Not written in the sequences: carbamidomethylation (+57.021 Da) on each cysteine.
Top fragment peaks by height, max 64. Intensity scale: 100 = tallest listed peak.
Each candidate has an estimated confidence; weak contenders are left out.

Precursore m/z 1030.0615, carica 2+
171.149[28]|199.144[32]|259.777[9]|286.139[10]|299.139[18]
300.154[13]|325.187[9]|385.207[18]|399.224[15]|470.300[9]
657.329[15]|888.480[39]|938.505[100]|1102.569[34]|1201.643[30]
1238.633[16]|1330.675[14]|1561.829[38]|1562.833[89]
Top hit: VVADLPAGVALDPALGPGEAAR
Assignment confidence: 60%
Competing matches: -
Annotation:
171.149  a2
199.144  b2
286.139  internal VAD
300.154  internal ADL
325.187  internal PAGV
385.207  b4
399.224  internal VADL
657.329  y7
938.505  y10
1561.829  y17
Further peaks fit a co-eluting peptide: YYGGCEEVDVAEELAISR (2+), giving y8 888.480, y10 1102.569, y11 1201.643, y12 1330.675

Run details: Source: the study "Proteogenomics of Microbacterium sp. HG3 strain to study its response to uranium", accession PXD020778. The sample was prepared from Microbacterium sp. The protein sample was treated with trypsin for digestion. Instrument | Q Exactive HF.